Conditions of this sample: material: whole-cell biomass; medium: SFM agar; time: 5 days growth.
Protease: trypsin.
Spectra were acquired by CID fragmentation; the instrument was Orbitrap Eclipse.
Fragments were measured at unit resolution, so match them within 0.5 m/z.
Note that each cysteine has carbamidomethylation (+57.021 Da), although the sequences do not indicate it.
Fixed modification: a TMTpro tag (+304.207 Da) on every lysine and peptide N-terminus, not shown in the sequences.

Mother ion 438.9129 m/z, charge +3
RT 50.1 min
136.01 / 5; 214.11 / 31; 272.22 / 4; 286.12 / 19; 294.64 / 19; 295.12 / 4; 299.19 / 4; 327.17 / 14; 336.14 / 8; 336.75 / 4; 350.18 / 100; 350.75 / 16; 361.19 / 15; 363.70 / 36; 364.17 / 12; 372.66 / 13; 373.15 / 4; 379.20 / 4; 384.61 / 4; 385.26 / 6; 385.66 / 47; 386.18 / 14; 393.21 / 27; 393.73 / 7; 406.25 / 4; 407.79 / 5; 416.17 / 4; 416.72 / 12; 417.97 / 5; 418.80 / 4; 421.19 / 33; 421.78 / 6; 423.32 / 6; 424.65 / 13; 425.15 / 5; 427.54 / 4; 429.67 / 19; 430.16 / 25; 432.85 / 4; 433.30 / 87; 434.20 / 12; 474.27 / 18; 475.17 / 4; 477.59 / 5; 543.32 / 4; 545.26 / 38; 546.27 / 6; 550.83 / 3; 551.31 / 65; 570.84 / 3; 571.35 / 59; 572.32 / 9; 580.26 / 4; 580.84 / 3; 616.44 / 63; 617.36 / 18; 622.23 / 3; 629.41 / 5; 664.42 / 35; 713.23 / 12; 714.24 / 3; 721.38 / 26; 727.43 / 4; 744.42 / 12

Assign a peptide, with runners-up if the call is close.
EHQAALWR (confidence 99%)

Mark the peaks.
b3^2+ at 350.18, precursor-18^3+ at 433.30, y5 at 616.44, b2 at 571.35, b4^2+ at 385.66, y4 at 545.26, b5^2+ at 421.19, y7^3+ at 294.64, b2^2+ at 286.12, y5 M+1 at 617.36, y3 at 474.27, y2 at 361.19, y6^2+ at 372.66, y6 at 744.42, b2 M+1 at 572.32, y4 M+1 at 546.27, y6-17 at 727.43, y3 M+1 at 475.17, a2 at 543.32, a1 at 406.25, b7^2+ at 570.84

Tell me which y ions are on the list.
y2, y3, y4, y5, y6 and y7.

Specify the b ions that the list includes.
b2, b3, b4, b5 and b7.

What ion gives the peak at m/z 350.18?
The peak at m/z 350.18 is the ion b3^2+, which here means the first 3 residues (EHQ), charge 2+.

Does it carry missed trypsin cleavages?
It has none.